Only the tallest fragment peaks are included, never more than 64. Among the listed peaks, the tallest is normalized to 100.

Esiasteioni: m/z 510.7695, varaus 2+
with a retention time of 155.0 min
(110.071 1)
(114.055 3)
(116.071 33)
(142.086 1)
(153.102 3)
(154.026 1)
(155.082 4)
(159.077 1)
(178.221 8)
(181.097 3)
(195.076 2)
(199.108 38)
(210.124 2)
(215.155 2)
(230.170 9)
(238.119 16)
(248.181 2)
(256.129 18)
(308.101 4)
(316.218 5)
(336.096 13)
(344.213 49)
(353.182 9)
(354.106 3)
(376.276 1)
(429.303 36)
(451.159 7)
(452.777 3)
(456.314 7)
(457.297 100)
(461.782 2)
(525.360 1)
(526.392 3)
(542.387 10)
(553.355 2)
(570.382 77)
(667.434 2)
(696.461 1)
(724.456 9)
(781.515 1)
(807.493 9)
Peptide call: (tmt)-NILPGT(ph)P
Certainty: firm, 99%
Chemical formula: C40[13C]4H75N9[15N]O15P
Calculated mass: 1019.5256 Da
Matched intensity: 87%
Cleavages seen: 6 of 6
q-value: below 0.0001
Protein: Protein mono-ADP-ribosyltransferase PARP10 (Parp10, Q8CIE4)
Residues: 954-960
Annotated peaks:
116.071: y1
354.106: y3
451.159: y4
344.213: b1
457.297: b2
570.382: b3
667.434: b4
724.456: b5
199.108: y2-H3PO4
256.129: y3-H3PO4
336.096: y3-H2O
353.182: y4-H3PO4
553.355: b3-NH3
807.493: b6-H3PO4
316.218: a1
429.303: a2
542.387: a3
696.461: a5
461.782: precursor-H3PO4²⁺
155.082: internal-PG
230.170: cleaved tag

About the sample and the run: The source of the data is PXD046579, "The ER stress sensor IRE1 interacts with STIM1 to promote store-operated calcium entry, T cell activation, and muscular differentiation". The biological material was derived from Mus musculus. Sample conditions: strain: mouse embryonic fibroblasts; material: cells; medium: 25 mM glucose medium; extract: Fe-NTA phosphopeptide enrichment; mixed genotypes: IRE1 knockout and IRE1 knockout with IRE1-HA re-expression. Proteins were proteolysed with trypsin. Instrument = Orbitrap Fusion Lumos; fragmentation = HCD.